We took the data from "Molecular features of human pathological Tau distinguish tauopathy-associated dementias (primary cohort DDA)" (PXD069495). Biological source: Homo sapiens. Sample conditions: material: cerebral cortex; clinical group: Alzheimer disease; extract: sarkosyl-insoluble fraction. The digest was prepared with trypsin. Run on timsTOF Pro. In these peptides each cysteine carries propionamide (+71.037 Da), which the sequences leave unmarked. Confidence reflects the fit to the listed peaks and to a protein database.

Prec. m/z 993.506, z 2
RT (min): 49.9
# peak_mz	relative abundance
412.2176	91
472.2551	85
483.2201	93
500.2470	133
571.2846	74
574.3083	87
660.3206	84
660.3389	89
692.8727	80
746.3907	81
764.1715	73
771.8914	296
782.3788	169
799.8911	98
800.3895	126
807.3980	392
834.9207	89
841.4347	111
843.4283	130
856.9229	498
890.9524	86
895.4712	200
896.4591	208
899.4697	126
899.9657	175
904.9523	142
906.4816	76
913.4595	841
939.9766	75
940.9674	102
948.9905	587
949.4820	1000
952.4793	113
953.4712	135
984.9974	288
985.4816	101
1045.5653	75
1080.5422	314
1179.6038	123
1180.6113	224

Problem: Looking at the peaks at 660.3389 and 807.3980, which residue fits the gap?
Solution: The spacing comes out at 147.0591. That corresponds to phenylalanine (F), residue mass 147.0684.

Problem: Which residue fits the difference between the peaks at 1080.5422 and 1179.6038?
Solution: The step is 99.0616; valine (V) has residue mass 99.0684 and matches it.

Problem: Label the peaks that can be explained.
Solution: 660.34 = y8; 807.40 = y9; 906.48 = y10; 782.38 = b7; 895.47 = b8; 952.48 = b9; 1080.54 = b11; 1179.60 = b12; 799.89 = b17^2; 856.92 = b18^2; 913.46 = b19^2; 948.99 = b20^2; 904.95 = b19-NH3^2; 939.98 = b20-H2O^2; 985.00 = precursor-NH3^2; 800.39 = b17^2 M+1

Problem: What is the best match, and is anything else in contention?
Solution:
1. TKEQASHLGGAVFSGAGNIAA (prob. 99%)

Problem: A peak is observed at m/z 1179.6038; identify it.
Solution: m/z 1179.6038 represents b12, namely the first 12 residues (TKEQASHLGGAV), charge 1+.

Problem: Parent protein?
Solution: Beta-synuclein (SNCB, Q16143), residues 59 to 79.

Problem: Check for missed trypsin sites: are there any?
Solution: The peptide has 1, after K2.